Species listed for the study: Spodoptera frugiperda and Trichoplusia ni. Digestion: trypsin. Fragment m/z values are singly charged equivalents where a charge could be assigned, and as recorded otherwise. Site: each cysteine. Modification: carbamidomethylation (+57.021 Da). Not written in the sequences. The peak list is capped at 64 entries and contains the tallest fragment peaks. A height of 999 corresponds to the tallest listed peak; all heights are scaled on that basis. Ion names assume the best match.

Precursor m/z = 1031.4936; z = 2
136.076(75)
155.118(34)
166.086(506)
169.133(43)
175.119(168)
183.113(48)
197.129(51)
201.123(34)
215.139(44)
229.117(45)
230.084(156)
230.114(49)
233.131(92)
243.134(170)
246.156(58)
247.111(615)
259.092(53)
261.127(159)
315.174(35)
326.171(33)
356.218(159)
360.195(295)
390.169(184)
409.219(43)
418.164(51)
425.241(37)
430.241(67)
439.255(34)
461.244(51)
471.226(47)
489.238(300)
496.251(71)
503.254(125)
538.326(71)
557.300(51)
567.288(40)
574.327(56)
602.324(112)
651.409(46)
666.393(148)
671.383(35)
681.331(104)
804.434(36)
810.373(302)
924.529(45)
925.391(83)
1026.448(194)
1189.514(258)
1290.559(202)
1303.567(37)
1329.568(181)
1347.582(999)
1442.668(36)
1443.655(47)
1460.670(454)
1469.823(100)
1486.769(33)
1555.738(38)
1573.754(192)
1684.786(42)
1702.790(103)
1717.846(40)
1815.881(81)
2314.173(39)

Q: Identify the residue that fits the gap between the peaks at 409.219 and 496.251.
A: Peak-to-peak difference 87.032; matches serine (S), residue mass 87.032.

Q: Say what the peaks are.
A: 175.119 = y1, 246.156 = y2, 409.219 = y3, 496.251 = y4, 567.288 = y5, 681.331 = y6, 810.373 = y7, 1026.448 = y9, 1189.514 = y10, 1290.559 = y11, 1347.582 = y12, 1460.670 = y13, 1573.754 = y14, 1702.790 = y15, 1815.881 = y16, 247.111 = b2, 360.195 = b3, 489.238 = b4, 602.324 = b5, 1329.568 = y12-H2O, 1442.668 = y13-H2O, 1555.738 = y14-H2O, 1684.786 = y15-H2O, 183.113 = b2-CH4SO, 425.241 = b4-CH4SO, 471.226 = b4-H2O, 538.326 = b5-CH4SO, 651.409 = b6-CH4SO, 461.244 = a4, 574.327 = a5, 215.139 = int. IE-CO, 233.131 = int. M(ox)I-CO, 243.134 = int. IE, 261.127 = int. M(ox)I, 356.218 = int. IEL, 390.169 = int. M(ox)IE, 503.254 = int. M(ox)IEL, 136.076 = Y immonium

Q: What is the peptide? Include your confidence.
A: VM(ox)IELLGTYTDENASYAR
How sure: 99%

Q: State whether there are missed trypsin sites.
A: None were missed.

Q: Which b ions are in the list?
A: b2, b3, b4 and b5.